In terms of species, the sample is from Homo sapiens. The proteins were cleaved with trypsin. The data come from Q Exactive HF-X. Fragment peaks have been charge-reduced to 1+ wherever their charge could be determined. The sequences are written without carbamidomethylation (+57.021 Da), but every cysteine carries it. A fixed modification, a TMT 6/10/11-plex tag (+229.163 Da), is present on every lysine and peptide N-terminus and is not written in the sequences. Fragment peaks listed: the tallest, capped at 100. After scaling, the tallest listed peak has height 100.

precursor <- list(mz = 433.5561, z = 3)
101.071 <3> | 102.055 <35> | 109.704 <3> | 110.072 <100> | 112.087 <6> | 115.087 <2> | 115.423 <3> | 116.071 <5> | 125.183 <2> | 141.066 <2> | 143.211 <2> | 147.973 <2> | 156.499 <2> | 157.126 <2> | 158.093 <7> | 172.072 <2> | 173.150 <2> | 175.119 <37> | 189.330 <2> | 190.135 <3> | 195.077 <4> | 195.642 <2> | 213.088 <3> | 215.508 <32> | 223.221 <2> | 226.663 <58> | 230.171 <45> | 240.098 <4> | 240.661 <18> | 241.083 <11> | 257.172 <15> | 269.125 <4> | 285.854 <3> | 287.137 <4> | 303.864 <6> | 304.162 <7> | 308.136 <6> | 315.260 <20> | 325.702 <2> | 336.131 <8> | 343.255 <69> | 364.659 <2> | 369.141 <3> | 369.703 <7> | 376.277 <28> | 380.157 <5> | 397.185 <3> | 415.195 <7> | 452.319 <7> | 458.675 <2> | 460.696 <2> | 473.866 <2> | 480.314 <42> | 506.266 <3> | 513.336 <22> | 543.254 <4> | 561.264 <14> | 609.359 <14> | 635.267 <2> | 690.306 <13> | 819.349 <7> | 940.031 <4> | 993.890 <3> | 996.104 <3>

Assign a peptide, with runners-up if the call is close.
LHEEEQER
Conf.: 0.99

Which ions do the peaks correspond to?
110.072 is imm H, 343.255 is b1, 230.171 is tag ion, 480.314 is b2, 175.119 is y1, 102.055 is imm E, 315.260 is a1, 240.661 is b2++, 609.359 is b3, 561.264 is y4, 690.306 is y5, 304.162 is y2, 369.703 is b4++, 415.195 is y3-NH3, 452.319 is a2, 158.093 is y1-NH3, 819.349 is y6, 112.087 is imm R-NH3, 543.254 is y4-H2O, 287.137 is y2-NH3, 101.071 is imm Q